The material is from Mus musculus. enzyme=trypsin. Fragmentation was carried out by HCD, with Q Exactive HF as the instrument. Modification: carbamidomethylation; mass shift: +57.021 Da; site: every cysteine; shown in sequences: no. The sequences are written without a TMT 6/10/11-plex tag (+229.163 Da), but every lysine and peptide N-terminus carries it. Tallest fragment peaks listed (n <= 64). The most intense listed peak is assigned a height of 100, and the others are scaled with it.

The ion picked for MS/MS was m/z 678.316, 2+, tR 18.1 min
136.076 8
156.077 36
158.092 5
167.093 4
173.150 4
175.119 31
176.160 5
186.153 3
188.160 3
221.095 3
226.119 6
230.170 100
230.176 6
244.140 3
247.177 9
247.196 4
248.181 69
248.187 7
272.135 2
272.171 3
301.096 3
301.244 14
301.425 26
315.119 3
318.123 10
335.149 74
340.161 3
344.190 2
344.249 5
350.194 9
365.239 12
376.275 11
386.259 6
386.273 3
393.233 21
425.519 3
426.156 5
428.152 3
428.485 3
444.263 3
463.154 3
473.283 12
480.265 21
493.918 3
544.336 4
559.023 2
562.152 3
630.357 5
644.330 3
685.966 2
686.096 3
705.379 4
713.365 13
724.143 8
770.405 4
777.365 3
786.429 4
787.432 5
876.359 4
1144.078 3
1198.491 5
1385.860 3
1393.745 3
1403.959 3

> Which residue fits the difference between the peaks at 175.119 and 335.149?
The peaks are 160.030 apart, matching cysteine (C) with carbamidomethylation with residue mass 160.031.

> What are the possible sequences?
YSPQNSDCR
Assignment confidence: very high, 98%

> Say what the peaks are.
whole tag 230.170
y2 335.149
y1 175.119
b2 480.265
b1 393.233
a1 365.239
y2-NH3 318.123
immonium Y 136.076
y1-NH3 158.092
b4 705.379
y7 876.359
internal PQN 340.161

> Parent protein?
Caspase recruitment domain-containing protein 19 (Card19, Q9D1I2), residues 99 to 107.